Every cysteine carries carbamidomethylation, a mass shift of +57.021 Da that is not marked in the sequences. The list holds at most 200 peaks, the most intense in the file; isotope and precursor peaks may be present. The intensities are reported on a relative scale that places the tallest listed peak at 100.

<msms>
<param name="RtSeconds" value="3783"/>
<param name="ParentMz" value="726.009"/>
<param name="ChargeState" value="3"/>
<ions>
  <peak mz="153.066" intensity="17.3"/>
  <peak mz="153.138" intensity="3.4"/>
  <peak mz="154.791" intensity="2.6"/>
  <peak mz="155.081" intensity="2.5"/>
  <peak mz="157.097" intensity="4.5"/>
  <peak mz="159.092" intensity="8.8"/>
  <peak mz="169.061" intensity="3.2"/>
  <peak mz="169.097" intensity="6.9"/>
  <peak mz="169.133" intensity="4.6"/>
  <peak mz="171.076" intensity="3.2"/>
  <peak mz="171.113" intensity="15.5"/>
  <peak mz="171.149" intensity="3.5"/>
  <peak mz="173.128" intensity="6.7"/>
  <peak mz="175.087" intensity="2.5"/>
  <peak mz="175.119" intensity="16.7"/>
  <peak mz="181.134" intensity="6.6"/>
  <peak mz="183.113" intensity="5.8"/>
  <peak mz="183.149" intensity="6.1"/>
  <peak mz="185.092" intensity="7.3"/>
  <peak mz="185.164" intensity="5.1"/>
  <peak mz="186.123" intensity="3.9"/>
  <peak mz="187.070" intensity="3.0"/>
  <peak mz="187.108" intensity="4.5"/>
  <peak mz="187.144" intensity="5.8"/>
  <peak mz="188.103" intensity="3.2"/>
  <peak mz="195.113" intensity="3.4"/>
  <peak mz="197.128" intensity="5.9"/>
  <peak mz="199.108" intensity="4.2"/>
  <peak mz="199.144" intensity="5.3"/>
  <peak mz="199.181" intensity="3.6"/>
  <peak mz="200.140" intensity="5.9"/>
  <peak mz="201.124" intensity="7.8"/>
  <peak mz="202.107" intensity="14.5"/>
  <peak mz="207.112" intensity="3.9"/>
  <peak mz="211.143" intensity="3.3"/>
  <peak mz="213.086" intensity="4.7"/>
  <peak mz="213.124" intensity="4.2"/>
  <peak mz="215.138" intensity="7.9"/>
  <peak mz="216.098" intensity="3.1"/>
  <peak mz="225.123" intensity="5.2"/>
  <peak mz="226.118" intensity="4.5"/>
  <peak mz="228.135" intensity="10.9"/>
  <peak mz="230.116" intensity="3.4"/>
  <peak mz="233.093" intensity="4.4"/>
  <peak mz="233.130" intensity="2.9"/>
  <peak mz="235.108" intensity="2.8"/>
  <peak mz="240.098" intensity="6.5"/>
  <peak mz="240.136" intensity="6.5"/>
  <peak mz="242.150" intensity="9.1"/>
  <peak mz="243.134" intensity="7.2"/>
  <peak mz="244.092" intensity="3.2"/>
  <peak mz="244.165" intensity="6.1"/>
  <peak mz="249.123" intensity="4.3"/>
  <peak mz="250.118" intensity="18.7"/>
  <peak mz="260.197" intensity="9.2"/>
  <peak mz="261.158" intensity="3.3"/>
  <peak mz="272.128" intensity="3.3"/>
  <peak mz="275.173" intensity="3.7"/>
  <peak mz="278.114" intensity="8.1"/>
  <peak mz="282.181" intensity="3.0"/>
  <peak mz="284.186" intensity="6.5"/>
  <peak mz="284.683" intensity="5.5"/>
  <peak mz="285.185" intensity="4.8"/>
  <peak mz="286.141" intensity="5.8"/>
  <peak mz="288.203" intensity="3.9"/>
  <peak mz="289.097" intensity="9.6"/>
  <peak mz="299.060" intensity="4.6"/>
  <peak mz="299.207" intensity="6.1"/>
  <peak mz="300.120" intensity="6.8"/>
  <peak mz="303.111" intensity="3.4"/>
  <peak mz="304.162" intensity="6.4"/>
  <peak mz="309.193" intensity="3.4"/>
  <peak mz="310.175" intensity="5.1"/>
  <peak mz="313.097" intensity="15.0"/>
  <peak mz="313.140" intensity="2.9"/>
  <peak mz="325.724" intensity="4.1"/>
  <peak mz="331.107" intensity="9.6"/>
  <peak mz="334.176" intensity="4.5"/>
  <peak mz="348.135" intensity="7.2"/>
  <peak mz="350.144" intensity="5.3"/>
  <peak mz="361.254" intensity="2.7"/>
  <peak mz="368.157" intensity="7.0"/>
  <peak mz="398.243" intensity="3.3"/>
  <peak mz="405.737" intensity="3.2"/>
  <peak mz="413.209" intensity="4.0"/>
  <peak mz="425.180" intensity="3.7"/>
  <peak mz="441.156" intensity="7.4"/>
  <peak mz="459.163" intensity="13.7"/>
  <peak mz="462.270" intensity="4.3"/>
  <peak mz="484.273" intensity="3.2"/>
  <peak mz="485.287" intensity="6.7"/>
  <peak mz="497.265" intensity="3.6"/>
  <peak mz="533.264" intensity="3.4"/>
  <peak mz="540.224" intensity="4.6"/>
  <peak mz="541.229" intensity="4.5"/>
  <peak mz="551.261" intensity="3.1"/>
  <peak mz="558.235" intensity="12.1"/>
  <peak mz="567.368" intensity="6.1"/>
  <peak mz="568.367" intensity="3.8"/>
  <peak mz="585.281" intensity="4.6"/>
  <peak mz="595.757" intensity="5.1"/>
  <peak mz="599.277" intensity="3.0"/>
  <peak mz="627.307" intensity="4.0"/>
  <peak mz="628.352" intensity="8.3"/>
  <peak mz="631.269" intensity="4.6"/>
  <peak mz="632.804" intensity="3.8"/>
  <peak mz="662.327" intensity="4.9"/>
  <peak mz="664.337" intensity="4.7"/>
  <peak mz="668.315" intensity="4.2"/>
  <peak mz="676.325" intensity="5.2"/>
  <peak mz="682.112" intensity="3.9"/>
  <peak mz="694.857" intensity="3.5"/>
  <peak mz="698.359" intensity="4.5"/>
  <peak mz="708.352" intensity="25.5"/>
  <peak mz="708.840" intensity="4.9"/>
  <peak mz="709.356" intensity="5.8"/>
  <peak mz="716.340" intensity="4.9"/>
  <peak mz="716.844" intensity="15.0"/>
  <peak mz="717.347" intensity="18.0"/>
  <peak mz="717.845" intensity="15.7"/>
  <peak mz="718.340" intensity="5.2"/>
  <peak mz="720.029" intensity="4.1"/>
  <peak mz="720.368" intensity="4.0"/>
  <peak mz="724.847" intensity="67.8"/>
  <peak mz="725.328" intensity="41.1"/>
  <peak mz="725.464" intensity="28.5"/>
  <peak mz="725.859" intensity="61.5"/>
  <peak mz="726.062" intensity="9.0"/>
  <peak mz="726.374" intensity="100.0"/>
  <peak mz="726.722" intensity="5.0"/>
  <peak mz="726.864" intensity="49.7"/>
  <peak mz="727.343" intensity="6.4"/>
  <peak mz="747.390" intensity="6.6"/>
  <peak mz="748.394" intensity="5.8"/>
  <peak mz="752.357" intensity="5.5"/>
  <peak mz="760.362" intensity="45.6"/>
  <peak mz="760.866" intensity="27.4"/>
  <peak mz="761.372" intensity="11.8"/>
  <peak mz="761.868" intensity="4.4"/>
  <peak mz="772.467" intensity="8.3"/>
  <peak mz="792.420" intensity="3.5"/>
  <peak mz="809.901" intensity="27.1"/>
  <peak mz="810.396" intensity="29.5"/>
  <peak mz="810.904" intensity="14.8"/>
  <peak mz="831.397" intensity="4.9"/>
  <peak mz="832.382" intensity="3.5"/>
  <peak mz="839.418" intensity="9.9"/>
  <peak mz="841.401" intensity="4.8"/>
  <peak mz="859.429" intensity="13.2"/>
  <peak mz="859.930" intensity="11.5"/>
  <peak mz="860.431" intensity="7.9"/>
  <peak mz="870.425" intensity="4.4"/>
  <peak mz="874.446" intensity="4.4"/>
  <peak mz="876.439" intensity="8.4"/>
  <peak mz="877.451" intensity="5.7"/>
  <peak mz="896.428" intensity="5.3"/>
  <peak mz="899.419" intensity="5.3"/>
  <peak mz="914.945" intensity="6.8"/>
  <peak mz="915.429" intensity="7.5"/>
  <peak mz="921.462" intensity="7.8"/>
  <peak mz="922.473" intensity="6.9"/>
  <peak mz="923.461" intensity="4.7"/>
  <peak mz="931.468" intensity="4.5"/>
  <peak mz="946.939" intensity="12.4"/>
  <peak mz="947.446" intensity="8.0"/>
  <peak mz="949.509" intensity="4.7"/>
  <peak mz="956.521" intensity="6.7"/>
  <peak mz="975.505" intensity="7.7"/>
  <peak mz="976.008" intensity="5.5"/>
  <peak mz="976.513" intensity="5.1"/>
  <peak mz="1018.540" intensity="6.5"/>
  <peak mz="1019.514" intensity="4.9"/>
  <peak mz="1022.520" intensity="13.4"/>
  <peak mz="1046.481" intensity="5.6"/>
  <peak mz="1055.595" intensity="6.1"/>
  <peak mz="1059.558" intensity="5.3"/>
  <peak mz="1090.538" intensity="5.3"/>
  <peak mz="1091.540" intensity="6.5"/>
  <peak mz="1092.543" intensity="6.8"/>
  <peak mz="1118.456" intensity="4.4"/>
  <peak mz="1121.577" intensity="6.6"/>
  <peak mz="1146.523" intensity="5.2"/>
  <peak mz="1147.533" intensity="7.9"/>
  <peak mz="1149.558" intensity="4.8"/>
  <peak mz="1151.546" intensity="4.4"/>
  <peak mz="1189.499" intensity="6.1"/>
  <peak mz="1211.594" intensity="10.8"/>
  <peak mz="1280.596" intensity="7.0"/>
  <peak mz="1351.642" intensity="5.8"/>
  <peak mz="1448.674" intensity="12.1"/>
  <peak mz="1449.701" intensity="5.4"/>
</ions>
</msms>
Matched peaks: {"760.362": "y14++", "810.396": "y15++ isotope", "760.866": "y14++ isotope", "809.901": "y15++", "153.066": "b2-H2O+", "313.097": "b3-H2O+", "810.904": "y15++ 2nd isotope", "459.163": "b4+", "859.429": "y16++", "1448.674": "y13+", "558.235": "b5+", "761.372": "y14++ 2nd isotope", "859.930": "y16++ isotope", "331.107": "b3+", "260.197": "y2+", "772.467": "y7+", "860.431": "y16++ 2nd isotope", "441.156": "b4-H2O+", "300.120": "internal PSD", "914.945": "y17-NH3++", "1018.540": "y9+", "1351.642": "y12+", "676.325": "y12++", "716.340": "y13-NH3++", "1149.558": "y10+", "923.461": "y17++", "540.224": "b5-H2O+", "761.868": "y14++ 3rd isotope", "632.804": "y11++", "303.111": "a3+", "398.243": "internal QVVA", "171.076": "b2+"}
Candidates, best first: {"(ac)-AGCQVVAPSDMMDGRVEAIK": "80%"}

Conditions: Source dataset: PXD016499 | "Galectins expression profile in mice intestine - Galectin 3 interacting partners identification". The sample originates from Mus musculus. Sample conditions: strain: C57BL/6; material: jejunum enterocytes. Digestion: trypsin. Fragmentation: HCD.